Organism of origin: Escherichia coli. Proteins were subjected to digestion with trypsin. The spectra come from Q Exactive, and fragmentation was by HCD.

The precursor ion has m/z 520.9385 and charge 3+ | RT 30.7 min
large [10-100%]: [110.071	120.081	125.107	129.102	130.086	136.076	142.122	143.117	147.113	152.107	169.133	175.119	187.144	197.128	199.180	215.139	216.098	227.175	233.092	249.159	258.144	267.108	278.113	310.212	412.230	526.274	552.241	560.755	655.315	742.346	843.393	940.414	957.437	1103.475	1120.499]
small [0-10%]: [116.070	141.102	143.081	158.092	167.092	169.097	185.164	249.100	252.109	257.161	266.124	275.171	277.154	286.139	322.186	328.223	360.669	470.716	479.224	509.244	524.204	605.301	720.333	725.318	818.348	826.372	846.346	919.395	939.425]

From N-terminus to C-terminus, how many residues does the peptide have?
Number of residues: 13.

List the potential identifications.
- LTLLYNTSENHQK, 99%

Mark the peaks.
Imm-H at 110.071; y1-H2O at 129.102; y1-NH3 at 130.086; Imm-Y at 136.076; y1 at 147.113; a2 at 187.144; b2-H2O at 197.128; int. LL-CO at 199.180; b2 at 215.139; int. NT at 216.098; int. LL at 227.175; int. LY-CO at 249.159; int. NH at 252.109; y2-H2O at 257.161; y2-NH3 at 258.144; int. HQ at 266.124; y2 at 275.171; int. LY at 277.154; int. YN at 278.113; b3-H2O at 310.212; b3 at 328.223; y3 at 412.230; y8++ at 479.224; y4-NH3 at 509.244; y4 at 526.274; y9-NH3++ at 552.241; y9++ at 560.755; y5 at 655.315; y6-NH3 at 725.318; y6 at 742.346; y7-NH3 at 826.372; y7 at 843.393; y8-H2O at 939.425; y8-NH3 at 940.414; y8 at 957.437; y9-NH3 at 1103.475; y9 at 1120.499

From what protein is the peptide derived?
Periplasmic murein peptide-binding protein MppA (mppA, P77348), residues 381 to 393.

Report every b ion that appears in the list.
b2 and b3.

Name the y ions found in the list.
y1, y2, y3, y4, y5, y6, y7, y8 and y9.

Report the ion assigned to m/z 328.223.
The peak at m/z 328.223 is the ion b3, which here means the first 3 residues (LTL), charge 1+.